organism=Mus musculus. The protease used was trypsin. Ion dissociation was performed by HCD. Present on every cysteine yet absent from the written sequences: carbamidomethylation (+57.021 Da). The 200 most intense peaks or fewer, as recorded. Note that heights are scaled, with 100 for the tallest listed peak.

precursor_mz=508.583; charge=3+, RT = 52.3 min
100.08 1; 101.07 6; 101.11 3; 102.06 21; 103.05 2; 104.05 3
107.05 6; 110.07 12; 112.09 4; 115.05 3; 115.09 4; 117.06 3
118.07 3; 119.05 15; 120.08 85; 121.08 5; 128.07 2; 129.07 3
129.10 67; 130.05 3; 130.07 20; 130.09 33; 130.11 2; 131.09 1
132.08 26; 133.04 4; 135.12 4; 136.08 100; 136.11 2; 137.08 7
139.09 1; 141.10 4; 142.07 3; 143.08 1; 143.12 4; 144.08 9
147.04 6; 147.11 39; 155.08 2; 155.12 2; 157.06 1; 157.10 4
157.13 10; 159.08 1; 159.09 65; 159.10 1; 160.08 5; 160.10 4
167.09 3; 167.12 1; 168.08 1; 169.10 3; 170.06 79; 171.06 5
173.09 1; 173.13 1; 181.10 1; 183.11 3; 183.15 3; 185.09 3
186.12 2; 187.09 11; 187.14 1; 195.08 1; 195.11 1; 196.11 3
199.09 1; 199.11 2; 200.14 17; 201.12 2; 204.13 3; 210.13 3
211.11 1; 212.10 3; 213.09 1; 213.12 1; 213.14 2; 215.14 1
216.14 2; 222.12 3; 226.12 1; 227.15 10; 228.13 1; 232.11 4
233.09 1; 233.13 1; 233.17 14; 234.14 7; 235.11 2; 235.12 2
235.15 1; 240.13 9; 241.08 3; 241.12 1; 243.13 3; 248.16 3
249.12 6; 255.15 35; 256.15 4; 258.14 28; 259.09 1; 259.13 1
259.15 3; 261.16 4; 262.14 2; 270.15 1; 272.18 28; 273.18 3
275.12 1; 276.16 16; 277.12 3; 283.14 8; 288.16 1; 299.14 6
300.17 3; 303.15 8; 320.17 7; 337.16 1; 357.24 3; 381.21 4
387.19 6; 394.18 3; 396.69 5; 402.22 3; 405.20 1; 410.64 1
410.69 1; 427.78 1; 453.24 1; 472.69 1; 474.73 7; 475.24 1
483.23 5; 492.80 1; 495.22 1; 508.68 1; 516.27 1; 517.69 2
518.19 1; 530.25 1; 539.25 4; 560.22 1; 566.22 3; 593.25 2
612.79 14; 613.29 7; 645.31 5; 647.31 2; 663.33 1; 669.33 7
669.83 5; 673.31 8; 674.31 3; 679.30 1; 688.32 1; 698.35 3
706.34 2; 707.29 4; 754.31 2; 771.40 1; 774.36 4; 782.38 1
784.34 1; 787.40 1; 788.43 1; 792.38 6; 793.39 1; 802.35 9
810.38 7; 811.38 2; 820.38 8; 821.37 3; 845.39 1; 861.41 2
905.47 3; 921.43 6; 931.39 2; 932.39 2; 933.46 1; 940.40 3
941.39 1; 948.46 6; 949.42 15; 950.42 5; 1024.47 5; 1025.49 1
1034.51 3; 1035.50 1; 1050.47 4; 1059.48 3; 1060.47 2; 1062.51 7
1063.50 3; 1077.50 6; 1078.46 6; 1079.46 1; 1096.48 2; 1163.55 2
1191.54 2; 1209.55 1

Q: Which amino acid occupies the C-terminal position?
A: The residue is lysine (K).

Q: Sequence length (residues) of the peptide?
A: The peptide is 11 residues long.

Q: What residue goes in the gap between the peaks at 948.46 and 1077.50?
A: Delta = 129.04; match: glutamate (E) (residue mass 129.04).

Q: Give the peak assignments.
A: 101.11 is imm(K) | 102.06 is imm(E) | 112.09 is imm(R-17) | 120.08 is imm(F) | 121.08 is imm(F) iso1 | 129.10 is y1-18 | 130.09 is y1-17 | 131.09 is y1-17 iso1 | 133.04 is imm(C(cam)) | 147.11 is y1 | 159.09 is imm(W) | 160.10 is imm(W) iso1 | 258.14 is y2-18 | 259.13 is y2-17 | 259.15 is y2-18 iso1 | 272.18 is a2 | 273.18 is a2 iso1 | 276.16 is y2 | 300.17 is b2 | 387.19 is y3-18 | 405.20 is y3 | 474.73 is y7^2+ | 475.24 is y7^2+ iso1 | 495.22 is b7-17^2+ | 530.25 is y8-18^2+ | 539.25 is y8^2+ | 560.22 is internal-ECRN | 593.25 is internal-FECR | 612.79 is y9^2+ | 613.29 is y9^2+ iso1 | 669.33 is y10^2+ | 669.83 is y10^2+ iso1 | 771.40 is y6-17 | 788.43 is y6 | 948.46 is y7 | 1059.48 is y8-18 | 1060.47 is y8-17 | 1077.50 is y8

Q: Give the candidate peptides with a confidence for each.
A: WLFECRNLEEK
Assignment confidence: almost certain, 99%

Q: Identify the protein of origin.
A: Protein Hook homolog 2 (Hook2, Q7TMK6), residues 386 to 396.

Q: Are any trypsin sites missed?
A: The peptide has 1, after R6.